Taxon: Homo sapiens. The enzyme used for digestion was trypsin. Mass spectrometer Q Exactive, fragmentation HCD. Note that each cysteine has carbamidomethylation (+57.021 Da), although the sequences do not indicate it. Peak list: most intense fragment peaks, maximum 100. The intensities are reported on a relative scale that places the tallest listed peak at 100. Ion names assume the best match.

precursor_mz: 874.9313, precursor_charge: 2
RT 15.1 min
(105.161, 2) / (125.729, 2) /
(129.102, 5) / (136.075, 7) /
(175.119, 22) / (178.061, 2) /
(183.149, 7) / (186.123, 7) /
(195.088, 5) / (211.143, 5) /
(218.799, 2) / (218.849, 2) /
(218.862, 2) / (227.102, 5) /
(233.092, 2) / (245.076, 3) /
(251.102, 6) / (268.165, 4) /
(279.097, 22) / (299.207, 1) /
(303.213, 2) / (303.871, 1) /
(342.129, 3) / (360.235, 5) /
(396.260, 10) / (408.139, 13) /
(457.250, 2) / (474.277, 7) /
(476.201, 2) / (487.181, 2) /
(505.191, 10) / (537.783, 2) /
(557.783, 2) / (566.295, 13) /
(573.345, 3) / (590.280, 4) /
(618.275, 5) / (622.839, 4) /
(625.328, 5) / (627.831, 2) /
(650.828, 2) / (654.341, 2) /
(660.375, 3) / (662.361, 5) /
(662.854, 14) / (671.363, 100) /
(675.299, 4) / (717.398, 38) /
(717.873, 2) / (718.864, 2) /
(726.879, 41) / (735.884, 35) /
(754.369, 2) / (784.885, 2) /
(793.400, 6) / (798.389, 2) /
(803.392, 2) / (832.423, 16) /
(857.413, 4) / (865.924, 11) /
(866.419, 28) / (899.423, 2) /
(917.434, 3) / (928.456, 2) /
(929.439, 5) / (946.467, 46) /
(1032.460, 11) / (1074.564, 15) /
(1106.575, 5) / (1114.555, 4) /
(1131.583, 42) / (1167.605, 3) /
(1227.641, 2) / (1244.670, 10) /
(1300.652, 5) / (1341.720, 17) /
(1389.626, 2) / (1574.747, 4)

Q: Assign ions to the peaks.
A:
175.119 → y1
303.213 → y2
360.235 → y3
474.277 → y4
573.345 → y5
660.375 → y6
717.398 → y7
832.423 → y8
946.467 → y9
1074.564 → y10
537.783 → y10^2
1131.583 → y11
566.295 → y11^2
1244.670 → y12
622.839 → y12^2
1341.720 → y13
671.363 → y13^2
735.884 → y14^2
793.400 → y15^2
279.097 → b2
408.139 → b3
505.191 → b4
618.275 → b5
675.299 → b6
803.392 → b7
917.434 → b8
1032.460 → b9
1389.626 → b13
1574.747 → b15
457.250 → y4-NH3
928.456 → y9-H2O
929.439 → y9-NH3
1114.555 → y11-NH3
557.783 → y11-NH3^2
1227.641 → y12-NH3
662.361 → y13-H2O^2
662.854 → y13-NH3^2
726.879 → y14-H2O^2
784.885 → y15-NH3^2
487.181 → b4-H2O
899.423 → b8-H2O
251.102 → a2
590.280 → a5
865.924 → parent-H2O^2
866.419 → parent-NH3^2
183.149 → internal PL-CO
186.123 → internal GK
211.143 → internal PL
227.102 → internal EP
245.076 → internal DE
268.165 → internal PLG
299.207 → internal LGK
342.129 → internal DEP
396.260 → internal PLGK
625.328 → internal PLGKND
136.075 → immonium Y

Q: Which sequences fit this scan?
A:
* YDEPLGKNDGSVNGKR (0.99)